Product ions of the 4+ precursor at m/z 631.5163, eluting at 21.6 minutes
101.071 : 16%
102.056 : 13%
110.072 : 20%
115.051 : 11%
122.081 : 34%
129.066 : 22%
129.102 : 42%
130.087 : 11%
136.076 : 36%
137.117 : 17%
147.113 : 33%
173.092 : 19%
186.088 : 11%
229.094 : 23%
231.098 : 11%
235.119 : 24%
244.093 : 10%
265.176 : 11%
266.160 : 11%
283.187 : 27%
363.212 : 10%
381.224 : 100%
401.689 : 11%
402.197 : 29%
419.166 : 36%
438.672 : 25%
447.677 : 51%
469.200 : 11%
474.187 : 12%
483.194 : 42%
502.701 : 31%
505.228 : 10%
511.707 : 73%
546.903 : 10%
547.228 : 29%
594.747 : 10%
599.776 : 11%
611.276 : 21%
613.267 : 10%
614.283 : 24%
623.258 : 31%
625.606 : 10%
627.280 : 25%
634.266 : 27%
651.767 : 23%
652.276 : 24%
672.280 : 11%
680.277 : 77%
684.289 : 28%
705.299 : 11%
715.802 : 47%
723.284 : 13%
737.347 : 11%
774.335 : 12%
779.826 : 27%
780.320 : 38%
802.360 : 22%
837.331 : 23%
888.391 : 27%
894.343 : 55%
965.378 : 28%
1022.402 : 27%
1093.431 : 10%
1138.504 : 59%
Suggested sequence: DQHGGGGGGGGGAGAAGGGGGGENYDDPHK
Match probability: 99%
Modifications: none
Chemical formula: C99H143N37O42
Mass error: +6.7 ppm
Backbone bonds with an ion: 16 of 29
From protein: Heterogeneous nuclear ribonucleoprotein L (HNRNPL, P14866)
Residues: 68-97
Taxon: Homo sapiens
Order not fixed by the main ion series: D1-Q2, H3-G9, G20-E23, P28-H29
Fragment ions: 101.07 [immonium Q] | 102.06 [immonium E] | 110.07 [immonium H] | 115.05 [internal GG] | 129.07 [internal GA] | 129.10 [y1-H2O] | 130.09 [y1-NH3] | 136.08 [immonium Y] | 147.11 [y1] | 186.09 [internal GGA] | 229.09 [internal GGGG] | 235.12 [internal PH] | 244.09 [b2] | 266.16 [y2-H2O] | 363.21 [y3-H2O] | 381.22 [y3] | 419.17 [b11++] | 438.67 [b12-H2O++] | 447.68 [b12++] | 474.19 [b13-H2O++] | 483.19 [b13++] | 502.70 [b14-H2O++] | 511.71 [b14++] | 547.23 [b15++] | 594.75 [y11++] | 611.28 [y5] | 623.26 [y12++] | 651.77 [y13++] | 680.28 [y14++] | 715.80 [y15++] | 723.28 [b9] | 774.34 [y6] | 779.83 [y17++] | 837.33 [b11] | 888.39 [y7] | 894.34 [b12] | 965.38 [b13] | 1022.40 [b14] | 1093.43 [b15]

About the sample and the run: The biological source of the sample is Homo sapiens. Experimental condition: material: prostate tissue, FFPE radical prostatectomy; extract: whole cell protein extract, FASP digest; method: super-SILAC spike-in, SAX fractionation, Q Exactive. The fragmentation method was HCD.